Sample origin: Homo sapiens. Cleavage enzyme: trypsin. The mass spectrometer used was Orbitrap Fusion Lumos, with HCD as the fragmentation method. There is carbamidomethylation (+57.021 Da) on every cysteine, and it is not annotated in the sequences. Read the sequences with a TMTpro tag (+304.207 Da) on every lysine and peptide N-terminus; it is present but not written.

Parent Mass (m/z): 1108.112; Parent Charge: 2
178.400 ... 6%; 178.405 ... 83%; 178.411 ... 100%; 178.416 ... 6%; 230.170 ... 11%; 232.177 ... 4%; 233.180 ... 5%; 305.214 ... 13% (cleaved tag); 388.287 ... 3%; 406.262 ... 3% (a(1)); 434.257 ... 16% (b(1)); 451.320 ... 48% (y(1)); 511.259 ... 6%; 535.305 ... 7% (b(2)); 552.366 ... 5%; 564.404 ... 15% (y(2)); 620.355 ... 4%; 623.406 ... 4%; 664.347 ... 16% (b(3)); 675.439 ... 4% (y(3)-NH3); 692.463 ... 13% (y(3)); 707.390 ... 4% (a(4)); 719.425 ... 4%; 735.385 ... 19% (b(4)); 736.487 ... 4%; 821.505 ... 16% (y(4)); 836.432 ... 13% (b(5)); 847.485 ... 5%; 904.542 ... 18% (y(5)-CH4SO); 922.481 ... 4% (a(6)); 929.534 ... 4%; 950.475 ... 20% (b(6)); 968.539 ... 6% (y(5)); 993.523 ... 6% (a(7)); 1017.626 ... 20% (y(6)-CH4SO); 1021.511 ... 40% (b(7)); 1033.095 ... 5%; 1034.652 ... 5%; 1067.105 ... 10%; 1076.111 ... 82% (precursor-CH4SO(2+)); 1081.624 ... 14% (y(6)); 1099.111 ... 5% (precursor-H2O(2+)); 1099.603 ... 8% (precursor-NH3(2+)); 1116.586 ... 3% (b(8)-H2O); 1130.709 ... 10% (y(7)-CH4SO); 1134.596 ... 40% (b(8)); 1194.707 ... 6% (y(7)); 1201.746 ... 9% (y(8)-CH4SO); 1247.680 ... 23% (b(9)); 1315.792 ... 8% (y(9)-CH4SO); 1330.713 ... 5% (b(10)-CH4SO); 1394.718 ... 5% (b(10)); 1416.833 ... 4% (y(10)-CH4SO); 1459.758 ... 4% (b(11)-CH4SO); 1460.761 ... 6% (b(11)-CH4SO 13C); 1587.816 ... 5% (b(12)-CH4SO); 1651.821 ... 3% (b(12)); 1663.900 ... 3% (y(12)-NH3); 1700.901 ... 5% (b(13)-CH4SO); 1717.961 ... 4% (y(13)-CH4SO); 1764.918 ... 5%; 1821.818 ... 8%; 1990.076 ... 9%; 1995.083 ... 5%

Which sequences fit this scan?
ETEATNAILM(+15.99)EQIK, very high, 99%

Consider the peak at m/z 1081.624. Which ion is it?
That's y(6) at m/z 1081.624, in other words the last 6 residues (LMEQIK), charge 1+.

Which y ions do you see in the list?
y1, y2, y3, y4, y5, y6 and y7.

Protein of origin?
GRIP and coiled-coil domain-containing protein 2 (GCC2, Q8IWJ2), residues 1581 to 1594.